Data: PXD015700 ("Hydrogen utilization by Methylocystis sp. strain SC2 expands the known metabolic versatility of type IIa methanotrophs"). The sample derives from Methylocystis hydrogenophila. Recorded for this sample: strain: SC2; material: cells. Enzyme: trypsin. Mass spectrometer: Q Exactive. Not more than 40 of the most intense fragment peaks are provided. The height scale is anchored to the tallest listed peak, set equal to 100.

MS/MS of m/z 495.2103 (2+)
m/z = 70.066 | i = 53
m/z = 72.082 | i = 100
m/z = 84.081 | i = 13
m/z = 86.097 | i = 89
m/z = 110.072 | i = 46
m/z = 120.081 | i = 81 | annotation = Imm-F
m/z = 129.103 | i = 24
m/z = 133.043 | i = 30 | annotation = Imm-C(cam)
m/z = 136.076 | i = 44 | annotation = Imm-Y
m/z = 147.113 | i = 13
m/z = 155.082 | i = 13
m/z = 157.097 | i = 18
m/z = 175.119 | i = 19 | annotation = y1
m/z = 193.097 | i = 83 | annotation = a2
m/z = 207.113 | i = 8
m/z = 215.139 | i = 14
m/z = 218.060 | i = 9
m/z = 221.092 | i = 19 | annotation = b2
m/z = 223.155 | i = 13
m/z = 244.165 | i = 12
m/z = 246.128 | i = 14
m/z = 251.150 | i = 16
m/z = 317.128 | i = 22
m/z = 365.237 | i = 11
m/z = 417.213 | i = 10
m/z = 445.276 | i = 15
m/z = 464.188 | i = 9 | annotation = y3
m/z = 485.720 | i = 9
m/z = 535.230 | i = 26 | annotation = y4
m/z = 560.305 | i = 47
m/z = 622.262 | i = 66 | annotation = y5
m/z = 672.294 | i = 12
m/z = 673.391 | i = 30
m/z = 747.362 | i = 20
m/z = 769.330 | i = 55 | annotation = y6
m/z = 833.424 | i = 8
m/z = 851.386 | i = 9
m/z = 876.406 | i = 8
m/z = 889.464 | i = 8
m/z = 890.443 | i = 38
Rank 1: GYFSAC(cam)ER - high
Formula: C42H60N12O14S | Precursor mass error: -1.2 ppm | Intensity explained: 38% | Order not shown by the fragments: G1-Y2, C6-E7